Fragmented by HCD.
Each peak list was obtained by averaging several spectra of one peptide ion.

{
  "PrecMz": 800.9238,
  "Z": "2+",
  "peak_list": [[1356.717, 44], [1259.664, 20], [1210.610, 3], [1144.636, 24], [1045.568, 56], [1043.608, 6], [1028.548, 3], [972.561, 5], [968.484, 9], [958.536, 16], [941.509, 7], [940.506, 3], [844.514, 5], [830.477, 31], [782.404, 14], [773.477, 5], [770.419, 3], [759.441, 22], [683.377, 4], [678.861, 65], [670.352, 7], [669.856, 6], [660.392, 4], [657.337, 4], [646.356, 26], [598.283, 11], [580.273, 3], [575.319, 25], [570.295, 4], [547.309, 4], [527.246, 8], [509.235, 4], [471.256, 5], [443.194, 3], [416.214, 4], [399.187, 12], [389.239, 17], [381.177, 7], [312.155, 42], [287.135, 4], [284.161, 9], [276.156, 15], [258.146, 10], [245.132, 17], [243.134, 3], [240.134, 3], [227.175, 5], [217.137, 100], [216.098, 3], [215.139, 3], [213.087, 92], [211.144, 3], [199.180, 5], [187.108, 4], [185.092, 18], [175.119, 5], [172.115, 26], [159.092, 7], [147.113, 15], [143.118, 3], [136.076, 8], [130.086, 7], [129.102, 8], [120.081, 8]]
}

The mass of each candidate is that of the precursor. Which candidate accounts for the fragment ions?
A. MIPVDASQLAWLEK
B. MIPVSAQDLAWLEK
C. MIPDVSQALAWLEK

C
b and y ion matches: 11 for A, 10 for B and 14 for C.

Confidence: 0.99
Peak labels: [(129.102, "y1-H2O"), (130.086, "y1-NH3"), (147.113, "y1"), (159.092, "imm(W)"), (185.092, "internal-PD-CO"), (187.108, "internal-VS"), (211.144, "internal-IP"), (213.087, "internal-PD"), (215.139, "internal-LE-CO"), (216.098, "internal-SQ"), (217.137, "a2"), (243.134, "internal-LE"), (245.132, "b2"), (258.146, "y2-H2O"), (276.156, "y2"), (287.135, "internal-SQA"), (312.155, "internal-PDV"), (389.239, "y3"), (399.187, "internal-PDVS"), (471.256, "y8-NH3^2"), (527.246, "internal-PDVSQ"), (575.319, "y4"), (598.283, "internal-PDVSQA"), (646.356, "y5"), (669.856, "y12-H2O^2"), (670.352, "y12-NH3^2"), (678.861, "y12^2"), (759.441, "y6"), (830.477, "y7"), (941.509, "y8-NH3"), (958.536, "y8"), (1028.548, "y9-NH3"), (1045.568, "y9"), (1144.636, "y10"), (1259.664, "y11"), (1356.717, "y12")]